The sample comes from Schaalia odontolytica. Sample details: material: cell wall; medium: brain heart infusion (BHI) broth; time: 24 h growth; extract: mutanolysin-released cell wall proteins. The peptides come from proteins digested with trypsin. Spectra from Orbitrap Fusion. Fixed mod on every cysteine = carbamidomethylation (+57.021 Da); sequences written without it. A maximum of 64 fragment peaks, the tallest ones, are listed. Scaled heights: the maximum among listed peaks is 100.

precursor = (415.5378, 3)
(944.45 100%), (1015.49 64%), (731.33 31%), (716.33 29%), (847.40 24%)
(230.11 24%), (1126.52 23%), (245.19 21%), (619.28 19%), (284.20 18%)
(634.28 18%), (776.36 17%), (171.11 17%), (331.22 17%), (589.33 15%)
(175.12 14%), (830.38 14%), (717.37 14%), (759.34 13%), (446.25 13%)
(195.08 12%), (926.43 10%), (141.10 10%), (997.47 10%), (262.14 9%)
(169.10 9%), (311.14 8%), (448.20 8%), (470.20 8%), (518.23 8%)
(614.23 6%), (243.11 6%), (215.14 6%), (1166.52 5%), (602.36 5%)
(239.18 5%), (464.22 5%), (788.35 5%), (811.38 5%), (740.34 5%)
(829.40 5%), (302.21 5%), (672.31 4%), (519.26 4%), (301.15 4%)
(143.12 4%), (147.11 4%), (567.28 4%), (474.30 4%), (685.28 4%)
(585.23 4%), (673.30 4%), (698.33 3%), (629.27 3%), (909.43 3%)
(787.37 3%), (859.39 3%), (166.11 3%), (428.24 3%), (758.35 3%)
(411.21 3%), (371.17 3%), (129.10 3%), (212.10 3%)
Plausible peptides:
#1 TQAPASGADDRR, probability 99%
Mods: none; Formula: C48H81N19O20; Intensity explained: 51%; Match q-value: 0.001; From protein: Fe-S cluster assembly protein SufB (APY09_07420, A0A0V8RQE3); Protein's organism: Schaalia odontolytica; Neutral mass: 1243.592 Da
Fragment matches: y9 at 944.45 | y10 at 1015.49 | y8 at 847.40 | b2 at 230.11 | y11-NH3 at 1126.52 | y7 at 776.36 | y2 at 331.22 | y1 at 175.12 | y8-NH3 at 830.38 | y7-NH3 at 759.34 | y3 at 446.25 | int(AP-CO) at 141.10 | y10-H2O at 997.47 | int(AP) at 169.10 | y9-NH3^2 at 464.22 | y6-NH3 at 672.31 | b3 at 301.15 | y2^2 at 166.11 | y3-H2O at 428.24 | y7-H2O at 758.35 | b2-H2O at 212.10